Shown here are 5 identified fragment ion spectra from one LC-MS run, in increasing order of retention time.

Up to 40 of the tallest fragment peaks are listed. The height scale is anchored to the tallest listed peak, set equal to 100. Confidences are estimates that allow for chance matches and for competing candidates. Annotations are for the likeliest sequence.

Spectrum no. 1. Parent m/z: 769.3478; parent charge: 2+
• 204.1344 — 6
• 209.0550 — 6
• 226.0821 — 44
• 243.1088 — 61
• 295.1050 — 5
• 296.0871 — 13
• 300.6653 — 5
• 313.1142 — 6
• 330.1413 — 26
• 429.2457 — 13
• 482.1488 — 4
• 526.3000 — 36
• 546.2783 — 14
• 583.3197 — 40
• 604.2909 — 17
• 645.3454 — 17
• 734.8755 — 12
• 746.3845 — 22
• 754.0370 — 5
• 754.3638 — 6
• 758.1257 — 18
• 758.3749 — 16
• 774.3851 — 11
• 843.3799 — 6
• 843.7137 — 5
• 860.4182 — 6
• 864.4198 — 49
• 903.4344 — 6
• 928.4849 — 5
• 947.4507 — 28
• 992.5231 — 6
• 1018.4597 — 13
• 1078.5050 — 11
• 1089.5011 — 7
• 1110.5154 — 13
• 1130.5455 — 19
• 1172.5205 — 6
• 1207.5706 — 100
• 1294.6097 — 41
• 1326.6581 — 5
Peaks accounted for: 204.1344 [y2]; 429.2457 [y4]; 526.3000 [y5]; 583.3197 [y6]; 746.3845 [y7]; 860.4182 [y8]; 947.4507 [y9]; 1110.5154 [y10]; 1207.5706 [y11]; 604.2909 [y11^2]; 1294.6097 [y12]; 243.1088 [b2]; 330.1413 [b3]; 226.0821 [b2-17]; 313.1142 [b3-17]
Call: NQSPYSNYGPPQGK via the M+1 peak [0.90]
Monoisotopic mass: 1535.7005 Da

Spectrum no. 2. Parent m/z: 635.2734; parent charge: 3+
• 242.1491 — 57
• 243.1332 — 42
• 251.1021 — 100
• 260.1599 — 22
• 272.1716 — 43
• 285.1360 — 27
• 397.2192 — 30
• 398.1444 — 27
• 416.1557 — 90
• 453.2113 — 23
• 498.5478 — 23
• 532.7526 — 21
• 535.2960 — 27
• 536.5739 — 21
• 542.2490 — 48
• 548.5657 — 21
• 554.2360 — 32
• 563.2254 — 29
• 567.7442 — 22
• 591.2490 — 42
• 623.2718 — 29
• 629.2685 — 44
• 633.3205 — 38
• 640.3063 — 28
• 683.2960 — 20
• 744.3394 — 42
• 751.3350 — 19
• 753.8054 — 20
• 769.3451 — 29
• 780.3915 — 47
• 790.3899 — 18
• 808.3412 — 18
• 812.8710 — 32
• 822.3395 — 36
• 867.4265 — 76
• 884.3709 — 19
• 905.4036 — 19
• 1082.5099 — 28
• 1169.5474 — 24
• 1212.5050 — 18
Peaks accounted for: 260.1599 [y2]; 397.2192 [y3]; 640.3063 [y5]; 769.3451 [y6]; 884.3709 [y7]; 1212.5050 [y10]; 744.3394 [y12^2]; 812.8710 [y13^2]; 542.2490 [y13^3]; 416.1557 [b3]; 563.2254 [b4]; 790.3899 [b6]; 905.4036 [b7]; 453.2113 [b7^2]; 567.7442 [b9^2]; 753.8054 [b12^2]; 822.3395 [b13^2]; 242.1491 [y2-18]; 243.1332 [y2-17]; 623.2718 [y5-17]; 751.3350 [y6-18]; 398.1444 [b3-18]; 251.1021 [a2]; 629.2685 [prec-17^3]; 285.1360 [internal HF]
Call: DYHFKVDNDENEHQL via the M+1 peak [0.90]
Monoisotopic mass: 1901.8180 Da

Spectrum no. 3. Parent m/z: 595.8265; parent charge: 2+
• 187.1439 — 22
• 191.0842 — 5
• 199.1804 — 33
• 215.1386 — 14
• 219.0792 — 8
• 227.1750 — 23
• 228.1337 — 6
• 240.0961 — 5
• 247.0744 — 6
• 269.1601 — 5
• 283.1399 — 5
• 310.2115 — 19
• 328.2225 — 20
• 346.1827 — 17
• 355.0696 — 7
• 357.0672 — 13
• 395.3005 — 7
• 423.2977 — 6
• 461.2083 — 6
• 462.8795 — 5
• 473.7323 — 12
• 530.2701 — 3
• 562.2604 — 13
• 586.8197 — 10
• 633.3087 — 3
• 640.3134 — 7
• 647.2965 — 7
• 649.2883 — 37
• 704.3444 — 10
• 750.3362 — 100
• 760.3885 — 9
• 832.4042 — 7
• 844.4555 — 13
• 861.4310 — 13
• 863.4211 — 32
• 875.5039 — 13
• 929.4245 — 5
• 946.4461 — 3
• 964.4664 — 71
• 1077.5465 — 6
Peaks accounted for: 346.1827 [y3]; 461.2083 [y4]; 562.2604 [y5]; 649.2883 [y6]; 750.3362 [y7]; 863.4211 [y8]; 964.4664 [y9]; 1077.5465 [y10]; 227.1750 [b2]; 328.2225 [b3]; 473.7323 [y9-18^2]; 530.2701 [y10-18^2]; 310.2115 [b3-18]; 423.2977 [b4-18]; 199.1804 [a2]; 586.8197 [prec-18^2]; 187.1439 [internal LT-28]; 215.1386 [internal LT]
Call: LLTITSTDNGR [0.99]
Monoisotopic mass: 1189.6303 Da

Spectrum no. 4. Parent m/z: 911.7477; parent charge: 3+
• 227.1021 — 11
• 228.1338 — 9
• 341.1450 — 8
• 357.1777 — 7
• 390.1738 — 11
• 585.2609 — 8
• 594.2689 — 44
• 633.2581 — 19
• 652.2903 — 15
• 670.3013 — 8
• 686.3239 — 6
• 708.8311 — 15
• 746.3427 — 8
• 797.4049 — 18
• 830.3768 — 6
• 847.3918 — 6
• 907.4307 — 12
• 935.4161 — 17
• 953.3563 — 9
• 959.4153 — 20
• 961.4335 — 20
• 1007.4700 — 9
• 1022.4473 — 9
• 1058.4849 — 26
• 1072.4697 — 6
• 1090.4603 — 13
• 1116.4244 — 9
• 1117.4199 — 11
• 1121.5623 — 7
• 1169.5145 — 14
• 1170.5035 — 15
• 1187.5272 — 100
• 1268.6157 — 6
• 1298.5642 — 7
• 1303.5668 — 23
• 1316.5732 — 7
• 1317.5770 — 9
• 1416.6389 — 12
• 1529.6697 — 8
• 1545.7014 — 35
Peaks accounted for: 390.1738 [y3]; 633.2581 [y5]; 746.3427 [y6]; 847.3918 [y7]; 961.4335 [y8]; 1090.4603 [y9]; 1187.5272 [y10]; 594.2689 [y10^2]; 1316.5732 [y11]; 830.3768 [b7]; 959.4153 [b8]; 1058.4849 [b9]; 1303.5668 [b11]; 652.2903 [b11^2]; 1416.6389 [b12]; 708.8311 [b12^2]; 1545.7014 [b13]; 1072.4697 [y9-18]; 1169.5145 [y10-18]; 1170.5035 [y10-17]; 585.2609 [y10-18^2]; 1298.5642 [y11-18]; 227.1021 [internal EP]; 228.1338 [internal NL]; 341.1450 [internal PEN]; 357.1777 [internal NLE]; 670.3013 [internal PENTLD]; 1317.5770 [y11+i]
Call: VSNTQYHEVMNLEPENTLDQHSF via the M+1 peak [0.90]
Monoisotopic mass: 2731.2184 Da

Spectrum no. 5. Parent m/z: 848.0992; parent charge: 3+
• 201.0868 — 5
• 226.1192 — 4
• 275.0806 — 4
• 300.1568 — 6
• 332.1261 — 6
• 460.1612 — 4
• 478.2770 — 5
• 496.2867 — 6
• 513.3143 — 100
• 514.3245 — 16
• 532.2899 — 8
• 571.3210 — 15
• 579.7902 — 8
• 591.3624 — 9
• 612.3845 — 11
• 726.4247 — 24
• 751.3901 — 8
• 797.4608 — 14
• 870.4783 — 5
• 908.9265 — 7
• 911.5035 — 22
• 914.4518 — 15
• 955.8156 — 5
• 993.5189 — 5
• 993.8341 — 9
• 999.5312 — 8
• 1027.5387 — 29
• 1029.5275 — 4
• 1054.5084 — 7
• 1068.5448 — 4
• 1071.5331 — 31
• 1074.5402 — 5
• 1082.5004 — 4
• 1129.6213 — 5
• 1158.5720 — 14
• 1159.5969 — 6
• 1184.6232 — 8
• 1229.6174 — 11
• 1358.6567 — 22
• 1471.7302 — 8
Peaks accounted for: 513.3143 [y4]; 612.3845 [y5]; 726.4247 [y6]; 797.4608 [y7]; 911.5035 [y8]; 1071.5331 [y9]; 1184.6232 [y10]; 478.2770 [b4]; 591.3624 [b5]; 751.3901 [b6]; 914.4518 [b7]; 1027.5387 [b8]; 1158.5720 [b9]; 579.7902 [b9^2]; 1229.6174 [b10]; 1358.6567 [b11]; 1471.7302 [b12]; 908.9265 [b15^2]; 496.2867 [y4-17]; 1054.5084 [y9-17]; 201.0868 [internal AE]; 226.1192 [internal PQ]; 275.0806 [internal C[+57.0215]N]; 332.1261 [internal MAE]; 460.1612 [internal C[+57.0215]NAN]
Call: VLQHIC[+57.0215]YIMAEIC[+57.0215]NANVPQIR [0.99]
Monoisotopic mass: 2541.2654 Da

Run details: The analysed material came from Homo sapiens. Sample details: material: cell lysate tryptic digest; method: 1D RP UHPLC-MS/MS, 90 min gradient. Fragmentation technique: HCD.